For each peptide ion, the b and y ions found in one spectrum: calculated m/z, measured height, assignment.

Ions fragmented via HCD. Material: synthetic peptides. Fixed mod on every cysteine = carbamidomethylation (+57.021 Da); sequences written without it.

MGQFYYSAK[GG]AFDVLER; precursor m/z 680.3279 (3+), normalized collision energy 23
* 175.119 -> 140 = y1
* 189.069 -> 100 = b2
* 304.162 -> 130 = y2
* 317.128 -> 440 = b3
* 389.708 -> 90 = y6(2+)
* 417.246 -> 200 = y3
* 464.196 -> 160 = b4
* 516.314 -> 200 = y4
* 546.296 -> 290 = y8(2+)
* 581.814 -> 160 = y9(2+)
* 595.769 -> 100 = b9(2+)
* 625.330 -> 360 = y10(2+)
* 627.260 -> 160 = b5
* 631.341 -> 470 = y5
* 704.821 -> 60 = b11(2+)
* 706.862 -> 589 = y11(2+)
* 778.409 -> 619 = y6
* 788.394 -> 759 = y12(2+)
* 790.323 -> 160 = b6
* 849.446 -> 649 = y7
* 861.928 -> 999 = y13(2+)
* 925.957 -> 170 = y14(2+)
* 948.392 -> 90 = b8
* 954.468 -> 969 = y15(2+)
* 1091.584 -> 70 = y8

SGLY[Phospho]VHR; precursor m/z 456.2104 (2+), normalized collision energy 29
* 145.061 -> 100 = b2
* 175.119 -> 240 = y1
* 258.145 -> 130 = b3
* 312.178 -> 250 = y2
* 327.642 -> 130 = y4(2+)
* 384.184 -> 509 = y5(2+)
* 411.246 -> 370 = y3
* 412.694 -> 430 = y6(2+)
* 501.174 -> 140 = b4
* 600.243 -> 20 = b5
* 654.276 -> 999 = y4
* 737.302 -> 30 = b6
* 767.360 -> 240 = y5
* 824.381 -> 110 = y6

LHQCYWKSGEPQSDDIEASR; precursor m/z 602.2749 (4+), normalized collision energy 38
* 175.119 -> 220 = y1
* 251.150 -> 709 = b2
* 262.151 -> 110 = y2
* 288.161 -> 20 = y5(2+)
* 333.188 -> 500 = y3
* 379.209 -> 200 = b3
* 462.231 -> 999 = y4
* 539.240 -> 110 = b4
* 575.315 -> 430 = y5
* 580.769 -> 50 = b9(2+)
* 645.290 -> 140 = b10(2+)
* 690.342 -> 390 = y6
* 702.303 -> 160 = b5
* 805.369 -> 180 = y7
* 888.382 -> 200 = b6
* 892.401 -> 410 = y8
* 1016.477 -> 20 = b7
* 1289.573 -> 30 = b10

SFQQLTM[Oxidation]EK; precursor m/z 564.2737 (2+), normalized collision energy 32
* 147.113 -> 163 = y1
* 235.108 -> 591 = b2
* 276.155 -> 112 = y2
* 319.165 -> 41 = y5(2+)
* 363.166 -> 214 = b3
* 423.191 -> 438 = y3
* 447.223 -> 92 = y7(2+)
* 491.225 -> 153 = b4
* 520.758 -> 51 = y8(2+)
* 524.238 -> 999 = y4
* 604.309 -> 41 = b5
* 637.323 -> 846 = y5
* 765.381 -> 652 = y6
* 893.440 -> 469 = y7

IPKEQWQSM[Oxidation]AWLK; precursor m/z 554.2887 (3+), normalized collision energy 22
* 147.113 -> 25 = y1
* 391.713 -> 25 = b6(2+)
* 455.743 -> 50 = b7(2+)
* 701.335 -> 25 = b11(2+)
* 725.861 -> 125 = y11(2+)
* 751.381 -> 175 = y6
* 774.387 -> 999 = y12(2+)
* 879.439 -> 50 = y7

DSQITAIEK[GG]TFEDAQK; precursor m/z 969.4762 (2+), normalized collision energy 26
* 147.113 -> 120 = y1
* 275.171 -> 90 = y2
* 331.125 -> 699 = b3
* 346.208 -> 210 = y3
* 444.209 -> 480 = b4
* 461.235 -> 300 = y4
* 545.257 -> 360 = b5
* 590.278 -> 160 = y5
* 616.294 -> 450 = b6
* 729.378 -> 380 = b7
* 737.346 -> 330 = y6
* 747.875 -> 220 = y12(2+)
* 804.417 -> 260 = y13(2+)
* 838.394 -> 549 = y7
* 858.420 -> 170 = b8
* 868.447 -> 210 = y14(2+)
* 911.963 -> 190 = y15(2+)
* 1080.532 -> 370 = y8
* 1209.575 -> 999 = y9
* 1322.659 -> 649 = y10
* 1393.696 -> 410 = y11
* 1494.743 -> 859 = y12

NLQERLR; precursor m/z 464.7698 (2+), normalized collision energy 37
* 175.119 -> 999 = y1
* 228.134 -> 328 = b2
* 287.177 -> 49 = y4(2+)
* 288.203 -> 360 = y2
* 351.206 -> 213 = y5(2+)
* 356.193 -> 164 = b3
* 407.748 -> 491 = y6(2+)
* 444.304 -> 197 = y3
* 485.235 -> 33 = b4
* 573.347 -> 147 = y4
* 641.337 -> 491 = b5
* 701.405 -> 311 = y5
* 754.421 -> 82 = b6
* 814.489 -> 65 = y6

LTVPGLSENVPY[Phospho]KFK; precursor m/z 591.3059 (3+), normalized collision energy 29
* 147.113 -> 20 = y1
* 215.139 -> 170 = b2
* 294.181 -> 30 = y2
* 381.683 -> 60 = y5(2+)
* 422.276 -> 10 = y3
* 596.276 -> 30 = y9(2+)
* 652.818 -> 30 = y10(2+)
* 665.306 -> 20 = y4
* 681.329 -> 110 = y11(2+)
* 729.855 -> 999 = y12(2+)
* 762.359 -> 420 = y5
* 779.389 -> 130 = y13(2+)
* 861.427 -> 50 = y6
* 975.470 -> 60 = y7
* 1104.513 -> 10 = y8
* 1191.545 -> 60 = y9

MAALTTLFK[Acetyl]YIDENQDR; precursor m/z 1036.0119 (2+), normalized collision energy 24
* 175.119 -> 60 = y1
* 274.122 -> 400 = b3
* 290.146 -> 60 = y2
* 387.206 -> 160 = b4
* 418.204 -> 50 = y3
* 488.254 -> 150 = b5
* 532.247 -> 150 = y4
* 589.301 -> 170 = b6
* 661.290 -> 210 = y5
* 702.385 -> 160 = b7
* 776.317 -> 569 = y6
* 849.454 -> 70 = b8
* 889.401 -> 490 = y7
* 1019.559 -> 180 = b9
* 1052.464 -> 999 = y8
* 1182.623 -> 60 = b10
* 1222.570 -> 669 = y9
* 1369.638 -> 929 = y10
* 1482.722 -> 270 = y11
* 1583.770 -> 260 = y12
* 1684.818 -> 240 = y13